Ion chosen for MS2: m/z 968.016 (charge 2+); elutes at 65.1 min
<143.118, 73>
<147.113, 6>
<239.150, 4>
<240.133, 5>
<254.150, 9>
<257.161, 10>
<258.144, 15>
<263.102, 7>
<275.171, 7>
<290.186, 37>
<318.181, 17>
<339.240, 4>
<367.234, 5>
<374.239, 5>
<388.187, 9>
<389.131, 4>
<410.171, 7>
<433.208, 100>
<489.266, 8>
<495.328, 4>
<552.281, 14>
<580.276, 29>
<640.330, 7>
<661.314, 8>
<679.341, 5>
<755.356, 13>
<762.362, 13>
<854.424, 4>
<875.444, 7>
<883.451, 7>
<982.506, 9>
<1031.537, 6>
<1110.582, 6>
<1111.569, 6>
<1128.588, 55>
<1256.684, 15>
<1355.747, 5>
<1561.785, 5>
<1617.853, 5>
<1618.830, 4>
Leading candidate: [Carbamidomethyl]-IFDFVKPGVITGDDVQK
Reliability: moderate
Measured neutral mass: 1934.017 Da
Fragment assignments:
<143.118, 73> = a1
<147.113, 6> = y1
<239.150, 4> = unassigned
<240.133, 5> = unassigned
<254.150, 9> = int(PGV)
<257.161, 10> = y2-H2O
<258.144, 15> = y2-NH3
<263.102, 7> = int(FD)
<275.171, 7> = y2
<290.186, 37> = a2
<318.181, 17> = b2
<339.240, 4> = unassigned
<367.234, 5> = int(PGVI)
<374.239, 5> = y3
<388.187, 9> = unassigned
<389.131, 4> = int(TGDD)
<410.171, 7> = int(FDF)
<433.208, 100> = b3
<489.266, 8> = y4
<495.328, 4> = unassigned
<552.281, 14> = a4
<580.276, 29> = b4
<640.330, 7> = unassigned
<661.314, 8> = y6
<679.341, 5> = b5
<755.356, 13> = unassigned
<762.362, 13> = y7
<854.424, 4> = unassigned
<875.444, 7> = y8
<883.451, 7> = unassigned
<982.506, 9> = unassigned
<1031.537, 6> = y10
<1110.582, 6> = y11-H2O
<1111.569, 6> = y11-NH3
<1128.588, 55> = y11
<1256.684, 15> = y12
<1355.747, 5> = y13
<1561.785, 5> = b14
<1617.853, 5> = y15
<1618.830, 4> = unassigned

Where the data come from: Source organism: Escherichia coli. The proteins had been digested by trypsin. Tandem mass spectra were obtained on Q Exactive by means of HCD fragmentation.